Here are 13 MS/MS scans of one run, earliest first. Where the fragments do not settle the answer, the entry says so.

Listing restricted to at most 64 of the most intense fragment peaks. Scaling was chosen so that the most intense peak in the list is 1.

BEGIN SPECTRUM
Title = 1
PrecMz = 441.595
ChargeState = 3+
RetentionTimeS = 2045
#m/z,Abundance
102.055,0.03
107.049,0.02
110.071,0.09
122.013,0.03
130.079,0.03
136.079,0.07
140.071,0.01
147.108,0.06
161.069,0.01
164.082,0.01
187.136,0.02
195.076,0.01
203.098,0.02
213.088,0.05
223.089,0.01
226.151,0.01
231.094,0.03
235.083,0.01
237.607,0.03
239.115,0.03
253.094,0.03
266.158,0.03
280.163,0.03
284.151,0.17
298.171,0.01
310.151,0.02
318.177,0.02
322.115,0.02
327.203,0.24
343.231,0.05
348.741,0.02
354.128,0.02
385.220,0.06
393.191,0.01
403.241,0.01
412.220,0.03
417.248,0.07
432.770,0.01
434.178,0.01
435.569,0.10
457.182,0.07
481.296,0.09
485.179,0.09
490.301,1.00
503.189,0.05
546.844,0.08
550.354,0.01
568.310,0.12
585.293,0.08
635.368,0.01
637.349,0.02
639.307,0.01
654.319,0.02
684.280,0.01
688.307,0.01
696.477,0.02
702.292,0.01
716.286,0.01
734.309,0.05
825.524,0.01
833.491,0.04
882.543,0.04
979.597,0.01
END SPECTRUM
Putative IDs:
#1 ETLPGEKPKPVK (confidence 0.95)
Theoretical neutral mass: 1321.7606 Da
Assignments:
343.231	y3
696.477	y6
348.741	y6 2+
825.524	y7
882.543	y8
979.597	y9
490.301	y9 2+
327.203	y9 3+
546.844	y10 2+
231.094	b2
432.770	y8-H2O 2+
481.296	y9-H2O 2+
213.088	b2-H2O
102.055	a1
412.220	int(PGEK)

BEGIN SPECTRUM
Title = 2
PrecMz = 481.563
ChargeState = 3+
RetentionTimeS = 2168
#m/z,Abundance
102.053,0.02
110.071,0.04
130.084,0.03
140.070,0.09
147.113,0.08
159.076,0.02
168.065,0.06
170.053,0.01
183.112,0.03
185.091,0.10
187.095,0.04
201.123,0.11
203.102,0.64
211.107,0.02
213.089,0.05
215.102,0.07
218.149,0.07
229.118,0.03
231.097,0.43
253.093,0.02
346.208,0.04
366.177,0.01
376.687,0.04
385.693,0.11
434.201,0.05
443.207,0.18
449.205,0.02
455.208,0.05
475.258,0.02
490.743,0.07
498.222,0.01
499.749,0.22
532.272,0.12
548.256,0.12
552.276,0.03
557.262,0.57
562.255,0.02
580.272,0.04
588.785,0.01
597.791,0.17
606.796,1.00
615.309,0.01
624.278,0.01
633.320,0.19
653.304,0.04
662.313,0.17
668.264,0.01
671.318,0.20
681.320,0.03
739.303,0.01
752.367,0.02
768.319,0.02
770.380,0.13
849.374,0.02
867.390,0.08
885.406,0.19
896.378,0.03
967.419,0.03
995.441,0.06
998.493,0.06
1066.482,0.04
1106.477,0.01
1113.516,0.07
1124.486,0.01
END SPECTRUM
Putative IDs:
#1 TEVDIDHTGEQAK (confidence 0.99)
Theoretical neutral mass: 1441.6685 Da
Assignments:
147.113	y1
218.149	y2
346.208	y3
532.272	y5
633.320	y6
770.380	y7
385.693	y7 2+
885.406	y8
443.207	y8 2+
998.493	y9
499.749	y9 2+
1113.516	y10
557.262	y10 2+
606.796	y11 2+
671.318	y12 2+
231.097	b2
130.084	y1-NH3
201.123	y2-NH3
615.309	y6-H2O
752.367	y7-H2O
376.687	y7-H2O 2+
867.390	y8-H2O
434.201	y8-H2O 2+
490.743	y9-H2O 2+
548.256	y10-H2O 2+
597.791	y11-H2O 2+
662.313	y12-H2O 2+
213.089	b2-H2O
203.102	a2
159.076	int(TG)
211.107	int(EV-H2O)
215.102	int(VD)
229.118	int(EV)
253.093	int(DH)
366.177	int(IDH)
110.071	H immonium

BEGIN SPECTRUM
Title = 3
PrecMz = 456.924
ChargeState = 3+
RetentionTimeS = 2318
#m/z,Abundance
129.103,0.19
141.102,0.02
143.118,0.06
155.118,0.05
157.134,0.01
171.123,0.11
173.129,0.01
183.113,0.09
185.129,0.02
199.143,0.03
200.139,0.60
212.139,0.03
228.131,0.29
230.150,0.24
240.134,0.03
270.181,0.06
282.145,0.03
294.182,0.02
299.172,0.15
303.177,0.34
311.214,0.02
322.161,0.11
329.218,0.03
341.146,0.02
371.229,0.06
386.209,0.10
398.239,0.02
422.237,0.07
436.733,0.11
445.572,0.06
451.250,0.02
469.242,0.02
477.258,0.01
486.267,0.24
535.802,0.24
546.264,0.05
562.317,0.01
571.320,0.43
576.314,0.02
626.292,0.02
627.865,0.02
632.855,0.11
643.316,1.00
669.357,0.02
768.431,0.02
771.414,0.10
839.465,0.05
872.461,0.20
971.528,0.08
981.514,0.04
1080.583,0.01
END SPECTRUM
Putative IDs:
#1 NLAVVTKPGADQR (confidence 0.99)
Theoretical neutral mass: 1367.7521 Da
Assignments:
303.177	y2
546.264	y5
643.316	y6
322.161	y6 2+
771.414	y7
386.209	y7 2+
872.461	y8
436.733	y8 2+
971.528	y9
486.267	y9 2+
535.802	y10 2+
571.320	y11 2+
627.865	y12 2+
228.131	b2
299.172	b3
398.239	b4
626.292	y6-NH3
477.258	y9-H2O 2+
562.317	y11-H2O 2+
282.145	b3-NH3
200.139	a2
451.250	parent-NH3 3+
157.134	int(LA-CO)
185.129	int(LA)
199.143	int(VV)
212.139	int(TK-H2O)
230.150	int(TK)
270.181	int(AVV)
329.218	int(VTK)
341.146	int(PGAD)
371.229	int(AVVT)

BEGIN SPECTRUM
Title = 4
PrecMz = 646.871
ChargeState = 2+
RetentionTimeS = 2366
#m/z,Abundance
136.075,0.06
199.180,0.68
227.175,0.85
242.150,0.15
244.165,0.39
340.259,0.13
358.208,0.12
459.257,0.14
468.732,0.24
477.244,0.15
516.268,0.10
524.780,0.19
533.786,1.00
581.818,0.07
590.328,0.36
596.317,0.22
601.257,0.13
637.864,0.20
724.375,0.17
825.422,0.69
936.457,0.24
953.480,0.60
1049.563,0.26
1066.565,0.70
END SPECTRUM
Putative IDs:
#1 LLLQTQHTNPK (confidence 0.99)
Theoretical neutral mass: 1291.7248 Da
Assignments:
244.165	y2
358.208	y3
459.257	y4
596.317	y5
724.375	y6
825.422	y7
953.480	y8
477.244	y8 2+
1066.565	y9
533.786	y9 2+
590.328	y10 2+
227.175	b2
340.259	b3
936.457	y8-NH3
468.732	y8-NH3 2+
524.780	y9-H2O 2+
581.818	y10-NH3 2+
199.180	a2
637.864	parent-H2O 2+
242.150	int(LQ)

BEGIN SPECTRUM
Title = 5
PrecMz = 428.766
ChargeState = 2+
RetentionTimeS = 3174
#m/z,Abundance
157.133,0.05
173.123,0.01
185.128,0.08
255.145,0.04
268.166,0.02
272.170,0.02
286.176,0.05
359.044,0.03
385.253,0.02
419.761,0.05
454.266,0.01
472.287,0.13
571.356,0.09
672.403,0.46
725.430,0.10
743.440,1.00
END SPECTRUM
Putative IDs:
#1 ALTSVLPR (confidence 0.70)
#2 LATSVLPR (confidence 0.05)
#3 ALTVSLPR (confidence 0.05)
Assignments (best match):
272.170	y2
385.253	y3
571.356	y5
672.403	y6
185.128	b2
286.176	b3
255.145	y2-NH3
268.166	b3-H2O
454.266	b5-H2O
157.133	a2
419.761	parent-H2O 2+

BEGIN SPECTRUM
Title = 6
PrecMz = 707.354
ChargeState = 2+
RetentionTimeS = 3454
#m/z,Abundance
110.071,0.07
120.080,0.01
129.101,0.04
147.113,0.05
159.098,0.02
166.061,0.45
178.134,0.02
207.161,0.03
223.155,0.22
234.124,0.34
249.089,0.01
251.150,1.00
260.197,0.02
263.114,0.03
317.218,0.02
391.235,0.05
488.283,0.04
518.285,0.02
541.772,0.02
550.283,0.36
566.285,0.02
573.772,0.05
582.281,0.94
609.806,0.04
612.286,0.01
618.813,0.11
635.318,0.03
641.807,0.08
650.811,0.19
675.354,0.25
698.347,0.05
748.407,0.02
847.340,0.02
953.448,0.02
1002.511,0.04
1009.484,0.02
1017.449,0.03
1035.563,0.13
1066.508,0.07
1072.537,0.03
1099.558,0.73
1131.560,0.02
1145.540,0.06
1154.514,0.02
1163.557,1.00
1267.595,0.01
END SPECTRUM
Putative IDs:
#1 IHPGNM[+15.9949]LM[+15.9949]GNGLK (confidence 0.99)
Theoretical neutral mass: 1412.6904 Da
Assignments:
147.113	y1
260.197	y2
317.218	y3
488.283	y5
635.318	y6
748.407	y7
1009.484	y9
1066.508	y10
1163.557	y11
582.281	y11 2+
650.811	y12 2+
251.150	b2
1154.514	b11
1267.595	b12
129.101	y1-H2O
1002.511	y10-CH4SO
1099.558	y11-CH4SO
550.283	y11-CH4SO 2+
573.772	y11-NH3 2+
618.813	y12-CH4SO 2+
223.155	a2
675.354	parent-CH4SO 2+
698.347	parent-H2O 2+
110.071	H immonium

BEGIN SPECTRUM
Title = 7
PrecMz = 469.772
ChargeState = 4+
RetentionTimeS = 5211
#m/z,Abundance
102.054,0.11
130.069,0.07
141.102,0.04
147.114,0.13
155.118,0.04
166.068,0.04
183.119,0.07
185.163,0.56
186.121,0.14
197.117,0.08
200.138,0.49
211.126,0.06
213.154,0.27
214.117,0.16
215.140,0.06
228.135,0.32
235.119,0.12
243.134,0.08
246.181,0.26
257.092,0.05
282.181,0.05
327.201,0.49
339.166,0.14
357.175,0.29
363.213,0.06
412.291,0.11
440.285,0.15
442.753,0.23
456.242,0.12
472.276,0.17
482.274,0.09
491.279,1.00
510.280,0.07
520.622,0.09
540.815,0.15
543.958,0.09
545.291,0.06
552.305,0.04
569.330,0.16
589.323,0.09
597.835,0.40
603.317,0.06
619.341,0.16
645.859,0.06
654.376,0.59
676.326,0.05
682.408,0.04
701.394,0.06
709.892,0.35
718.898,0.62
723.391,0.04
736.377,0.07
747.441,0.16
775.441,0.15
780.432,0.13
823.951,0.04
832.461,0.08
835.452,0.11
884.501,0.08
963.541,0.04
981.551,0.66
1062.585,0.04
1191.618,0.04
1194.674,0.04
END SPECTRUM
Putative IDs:
#1 IVNIEINVPHKFPEVK (confidence 0.99)
Theoretical neutral mass: 1875.0618 Da
Assignments:
147.114	y1
246.181	y2
472.276	y4
619.341	y5
747.441	y6
884.501	y7
442.753	y7 2+
981.551	y8
491.279	y8 2+
540.815	y9 2+
597.835	y10 2+
654.376	y11 2+
718.898	y12 2+
775.441	y13 2+
832.461	y14 2+
327.201	b3
440.285	b4
569.330	b5
682.408	b6
963.541	y8-H2O
482.274	y8-H2O 2+
589.323	y10-NH3 2+
645.859	y11-NH3 2+
709.892	y12-H2O 2+
823.951	y14-NH3 2+
552.305	b5-NH3
185.163	a2
412.291	a4
200.138	int(NI-CO)
214.117	int(VN)
215.140	int(IE-CO)
228.135	int(NI)
235.119	int(PH)
243.134	int(IE)
339.166	int(NIE-H2O)
357.175	int(NIE)
363.213	int(PHK)
456.242	int(VNIE)
510.280	int(PHKF)
736.377	int(PHKFPE)
102.054	E immonium

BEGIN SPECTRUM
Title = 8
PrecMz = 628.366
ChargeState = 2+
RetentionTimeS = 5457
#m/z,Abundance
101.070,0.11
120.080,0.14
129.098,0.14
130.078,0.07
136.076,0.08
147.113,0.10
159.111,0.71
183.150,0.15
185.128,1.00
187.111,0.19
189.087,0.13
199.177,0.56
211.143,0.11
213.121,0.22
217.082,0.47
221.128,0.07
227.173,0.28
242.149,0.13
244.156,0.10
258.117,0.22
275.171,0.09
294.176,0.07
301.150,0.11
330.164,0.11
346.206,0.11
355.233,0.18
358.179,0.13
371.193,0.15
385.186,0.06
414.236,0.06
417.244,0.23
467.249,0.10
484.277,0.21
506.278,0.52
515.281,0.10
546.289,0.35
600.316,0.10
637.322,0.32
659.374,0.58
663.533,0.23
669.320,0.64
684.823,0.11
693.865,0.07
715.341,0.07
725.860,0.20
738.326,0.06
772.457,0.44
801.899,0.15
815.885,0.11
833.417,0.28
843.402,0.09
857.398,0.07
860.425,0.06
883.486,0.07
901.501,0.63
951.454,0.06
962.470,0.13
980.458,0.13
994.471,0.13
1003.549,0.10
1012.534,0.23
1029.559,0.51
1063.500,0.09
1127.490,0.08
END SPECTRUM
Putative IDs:
#1 LLQEIIEAAQK (confidence 0.99)
Theoretical neutral mass: 1254.7184 Da
Assignments:
147.113	y1
275.171	y2
346.206	y3
417.244	y4
546.289	y5
659.374	y6
772.457	y7
901.501	y8
1029.559	y9
515.281	y9 2+
227.173	b2
355.233	b3
484.277	b4
883.486	y8-H2O
1012.534	y9-NH3
506.278	y9-H2O 2+
467.249	b4-NH3
199.177	a2
371.193	int(LQE)
101.070	Q immonium

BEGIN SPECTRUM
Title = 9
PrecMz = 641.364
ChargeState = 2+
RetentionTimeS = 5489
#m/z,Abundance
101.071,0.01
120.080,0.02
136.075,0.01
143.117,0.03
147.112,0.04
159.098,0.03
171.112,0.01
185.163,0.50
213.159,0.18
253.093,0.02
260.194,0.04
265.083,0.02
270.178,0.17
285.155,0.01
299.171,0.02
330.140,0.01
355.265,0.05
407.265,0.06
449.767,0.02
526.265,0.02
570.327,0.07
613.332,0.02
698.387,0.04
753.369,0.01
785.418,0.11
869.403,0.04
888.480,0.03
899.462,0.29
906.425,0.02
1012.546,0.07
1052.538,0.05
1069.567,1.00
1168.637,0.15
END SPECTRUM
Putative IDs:
#1 IVGLNSQYFLK (confidence 0.99)
Theoretical neutral mass: 1280.7129 Da
Assignments:
147.112	y1
260.194	y2
407.265	y3
570.327	y4
698.387	y5
785.418	y6
899.462	y7
1012.546	y8
1069.567	y9
1168.637	y10
213.159	b2
270.178	b3
1052.538	y9-NH3
185.163	a2
143.117	int(GL-CO)
171.112	int(GL)
285.155	int(GLN)
330.140	int(NSQ)
101.071	Q immonium
120.080	F immonium
136.075	Y immonium

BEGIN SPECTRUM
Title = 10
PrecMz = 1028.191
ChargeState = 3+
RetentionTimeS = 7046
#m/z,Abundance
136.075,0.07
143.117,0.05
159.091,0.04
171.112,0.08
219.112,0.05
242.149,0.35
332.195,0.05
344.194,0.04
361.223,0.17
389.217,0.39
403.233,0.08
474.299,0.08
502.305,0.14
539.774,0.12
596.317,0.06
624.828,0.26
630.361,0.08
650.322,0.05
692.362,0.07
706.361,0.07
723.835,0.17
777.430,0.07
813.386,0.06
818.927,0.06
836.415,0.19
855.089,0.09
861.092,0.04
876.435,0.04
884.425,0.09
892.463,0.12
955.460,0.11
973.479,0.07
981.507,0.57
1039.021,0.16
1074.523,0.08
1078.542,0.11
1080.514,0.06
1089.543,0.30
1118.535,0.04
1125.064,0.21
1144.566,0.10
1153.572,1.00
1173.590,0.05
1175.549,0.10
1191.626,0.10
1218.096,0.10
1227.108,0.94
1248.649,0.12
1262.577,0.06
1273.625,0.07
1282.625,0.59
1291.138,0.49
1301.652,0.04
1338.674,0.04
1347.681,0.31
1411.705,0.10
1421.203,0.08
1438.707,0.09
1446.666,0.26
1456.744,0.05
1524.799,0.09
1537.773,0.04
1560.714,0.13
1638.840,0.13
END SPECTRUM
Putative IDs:
#1 AVAFIQFGATDPIDVVHQVTHPDNTYVK (confidence 0.99)
Theoretical neutral mass: 3081.5560 Da | Source protein: Uncharacterized protein (PSON_ATCC_30995.1.T0090031, A0A8S1KQK5) | Residues: 1280-1307
Assignments:
836.415	y7
973.479	y8
1074.523	y9
1173.590	y10
1301.652	y11
1438.707	y12
1537.773	y13
818.927	y14 2+
876.435	y15 2+
981.507	y17 2+
1039.021	y18 2+
1089.543	y19 2+
1125.064	y20 2+
1153.572	y21 2+
1227.108	y22 2+
1291.138	y23 2+
1347.681	y24 2+
1421.203	y25 2+
1456.744	y26 2+
171.112	b2
242.149	b3
389.217	b4
502.305	b5
630.361	b6
777.430	b7
955.460	y8-H2O
1144.566	y21-H2O 2+
1218.096	y22-H2O 2+
1282.625	y23-NH3 2+
1338.674	y24-H2O 2+
143.117	a2
361.223	a4
219.112	int(AF)
332.195	int(AFI)
136.075	Y immonium

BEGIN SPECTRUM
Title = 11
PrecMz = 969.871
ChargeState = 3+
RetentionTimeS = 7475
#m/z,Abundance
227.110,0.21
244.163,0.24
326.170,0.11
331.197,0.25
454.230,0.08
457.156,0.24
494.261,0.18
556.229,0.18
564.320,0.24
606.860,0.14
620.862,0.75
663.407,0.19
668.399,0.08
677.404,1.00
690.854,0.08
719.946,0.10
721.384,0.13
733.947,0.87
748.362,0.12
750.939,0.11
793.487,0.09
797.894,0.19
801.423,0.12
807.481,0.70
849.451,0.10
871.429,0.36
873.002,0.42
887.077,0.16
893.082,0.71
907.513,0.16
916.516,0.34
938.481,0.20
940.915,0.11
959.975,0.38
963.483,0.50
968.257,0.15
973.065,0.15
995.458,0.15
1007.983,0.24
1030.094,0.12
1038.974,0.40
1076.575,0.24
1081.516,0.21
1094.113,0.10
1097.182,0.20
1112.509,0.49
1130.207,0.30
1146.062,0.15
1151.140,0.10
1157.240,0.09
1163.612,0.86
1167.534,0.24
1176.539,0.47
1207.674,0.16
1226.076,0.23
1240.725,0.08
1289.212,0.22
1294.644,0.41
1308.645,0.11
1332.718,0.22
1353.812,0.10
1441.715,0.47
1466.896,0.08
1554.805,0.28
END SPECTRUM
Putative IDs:
#1 KFRPQLQTQLILFMSLNQNIYSPK (confidence 0.99)
Theoretical neutral mass: 2906.5841 Da
Assignments:
244.163	y2
331.197	y3
494.261	y4
721.384	y6
849.451	y7
963.483	y8
1076.575	y9
1163.612	y10
1294.644	y11
1441.715	y12
1554.805	y13
564.320	b9 2+
1240.725	b10
620.862	b10 2+
1353.812	b11
677.404	b11 2+
1466.896	b12
733.947	b12 2+
807.481	b13 2+
873.002	b14 2+
916.516	b15 2+
973.065	b16 2+
1030.094	b17 2+
1094.113	b18 2+
1151.140	b19 2+
1207.674	b20 2+
1289.212	b21 2+
1332.718	b22 2+
668.399	b11-H2O 2+
907.513	b15-H2O 2+

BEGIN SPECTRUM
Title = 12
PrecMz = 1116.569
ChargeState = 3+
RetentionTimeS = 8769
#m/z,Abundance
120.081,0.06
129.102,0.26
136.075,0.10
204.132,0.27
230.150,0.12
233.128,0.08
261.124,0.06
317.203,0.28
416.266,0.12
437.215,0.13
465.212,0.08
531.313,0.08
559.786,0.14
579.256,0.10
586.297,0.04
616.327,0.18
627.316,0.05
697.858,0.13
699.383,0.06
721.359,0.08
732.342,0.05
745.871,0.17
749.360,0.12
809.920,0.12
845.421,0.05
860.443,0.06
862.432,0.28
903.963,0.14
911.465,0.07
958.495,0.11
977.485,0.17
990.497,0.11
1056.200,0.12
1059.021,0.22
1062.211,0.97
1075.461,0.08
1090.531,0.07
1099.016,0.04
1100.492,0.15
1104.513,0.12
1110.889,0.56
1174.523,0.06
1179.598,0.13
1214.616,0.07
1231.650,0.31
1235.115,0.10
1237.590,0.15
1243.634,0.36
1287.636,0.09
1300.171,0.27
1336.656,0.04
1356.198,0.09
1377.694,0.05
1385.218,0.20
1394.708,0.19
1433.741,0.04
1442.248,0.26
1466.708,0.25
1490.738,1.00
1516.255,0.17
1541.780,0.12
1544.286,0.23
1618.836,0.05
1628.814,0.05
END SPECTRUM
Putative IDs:
#1 YPGFNGLIQQIYFSTKPGVFLDSEDDVIGK (confidence 0.65)
#2 PYGFNGLIQQIYFSTKPGVFLDSEDDVIGK (confidence 0.30)
Assignments (best match):
204.132	y2
531.313	y5
1090.531	y10
1237.590	y11
1336.656	y12
1490.738	y14
745.871	y14 2+
1618.836	y15
809.920	y15 2+
860.443	y16 2+
903.963	y17 2+
977.485	y18 2+
1059.021	y19 2+
1179.598	y21 2+
1300.171	y23 2+
1385.218	y25 2+
1442.248	y26 2+
1544.286	y28 2+
1062.211	y29 3+
261.124	b2
465.212	b4
579.256	b5
749.360	b7
862.432	b8
990.497	b9
1231.650	b11
1394.708	b12
1541.780	b13
1628.814	b14
1243.634	b22 2+
1466.708	b26 2+
1516.255	b27 2+
129.102	y1-H2O
1433.741	y26-NH3 2+
732.342	b7-NH3
845.421	b8-NH3
1214.616	b11-NH3
1377.694	b12-NH3
1235.115	b22-NH3 2+
233.128	a2
437.215	a4
1110.889	parent-NH3 3+
230.150	int(TK)
586.297	int(PGFNGL)
120.081	F immonium
136.075	Y immonium

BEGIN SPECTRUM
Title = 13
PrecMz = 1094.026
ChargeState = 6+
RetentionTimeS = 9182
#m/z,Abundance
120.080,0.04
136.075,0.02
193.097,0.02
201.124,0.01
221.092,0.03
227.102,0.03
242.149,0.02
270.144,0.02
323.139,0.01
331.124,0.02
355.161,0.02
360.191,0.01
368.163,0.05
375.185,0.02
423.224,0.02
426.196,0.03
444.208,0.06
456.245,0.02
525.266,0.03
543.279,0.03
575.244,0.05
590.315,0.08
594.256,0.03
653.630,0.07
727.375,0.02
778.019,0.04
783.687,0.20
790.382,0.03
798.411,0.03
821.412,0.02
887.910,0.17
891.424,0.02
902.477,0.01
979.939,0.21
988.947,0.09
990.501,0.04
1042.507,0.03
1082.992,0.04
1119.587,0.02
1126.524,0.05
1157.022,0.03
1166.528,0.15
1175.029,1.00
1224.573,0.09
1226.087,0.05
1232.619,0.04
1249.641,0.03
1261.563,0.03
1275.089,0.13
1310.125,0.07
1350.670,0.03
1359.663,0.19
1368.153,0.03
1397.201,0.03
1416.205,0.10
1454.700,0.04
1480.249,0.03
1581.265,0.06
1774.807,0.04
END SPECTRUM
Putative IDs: no reliable match

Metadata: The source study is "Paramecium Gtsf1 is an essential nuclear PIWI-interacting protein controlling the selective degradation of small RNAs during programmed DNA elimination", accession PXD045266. Material from Paramecium triaurelia was analysed. The study asks how germline-specific scnRNAs are selected during programmed DNA elimination in Paramecium and identifies Gtsf1 as a Ptiwi09 partner. For the proteomics, 3xFLAG-Ptiwi09-expressing cells and non-transformed control cells near the onset of autogamy were used for anti-FLAG immunoprecipitation. Co-purified proteins were compared by label-free MS: four Ptiwi09 IP replicates against two control IP replicates. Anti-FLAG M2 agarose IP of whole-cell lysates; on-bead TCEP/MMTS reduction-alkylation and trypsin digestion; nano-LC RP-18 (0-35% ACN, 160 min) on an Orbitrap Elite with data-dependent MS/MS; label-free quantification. Experimental condition: strain: 51; material: whole cells; time: about 1.5 h before onset of autogamy; extract: anti-FLAG immunoprecipitation. Enzyme used for proteolysis: trypsin. MS/MS acquired on LTQ Orbitrap Elite.